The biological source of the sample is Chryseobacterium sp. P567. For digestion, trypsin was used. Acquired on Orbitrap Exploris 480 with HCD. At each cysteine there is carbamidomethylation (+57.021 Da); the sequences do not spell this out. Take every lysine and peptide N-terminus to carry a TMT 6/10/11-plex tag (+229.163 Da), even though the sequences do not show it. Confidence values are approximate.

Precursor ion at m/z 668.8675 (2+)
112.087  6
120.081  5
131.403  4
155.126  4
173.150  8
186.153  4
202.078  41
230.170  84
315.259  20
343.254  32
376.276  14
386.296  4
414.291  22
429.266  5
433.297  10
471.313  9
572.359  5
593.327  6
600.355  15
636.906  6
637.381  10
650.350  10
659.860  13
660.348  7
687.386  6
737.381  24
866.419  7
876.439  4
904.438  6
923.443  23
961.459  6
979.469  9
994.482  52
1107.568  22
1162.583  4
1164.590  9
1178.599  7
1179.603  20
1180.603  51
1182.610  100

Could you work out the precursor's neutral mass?
By the relation M = (m/z − 1.00728) × 2, M is 1335.720 Da.

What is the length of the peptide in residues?
Its length is 9 residues.

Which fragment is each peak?
376.276 y1+ +K, 433.297 y2+ +G, 593.327 y3+ +C, 650.350 y4+ +G, 737.381 y5+ +S, 866.419 y6+ +E, 923.443 y7+ +G, 994.482 y8+ +A, 343.254 b1+ +L, 414.291 b2+ +A, 471.313 b3+ +G, 600.355 b4+ +E, 687.386 b5+ +S, 904.438 b7+ +GC, 961.459 b8+ +G, 315.259 a1+, 386.296 a2+, 572.359 a4+, 876.439 a7+, 659.860 p-H2O++, 660.348 p-NH3++, 230.170 intact tag

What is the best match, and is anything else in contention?
LAGESGCGK
How sure: 99%

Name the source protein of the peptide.
ABC transporter ATP-binding protein (EG352_20085, A0AAD0YYV8, Chryseobacterium indologenes), residues 34 to 42 (shared; other genes: 5).

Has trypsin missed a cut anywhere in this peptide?
No, none.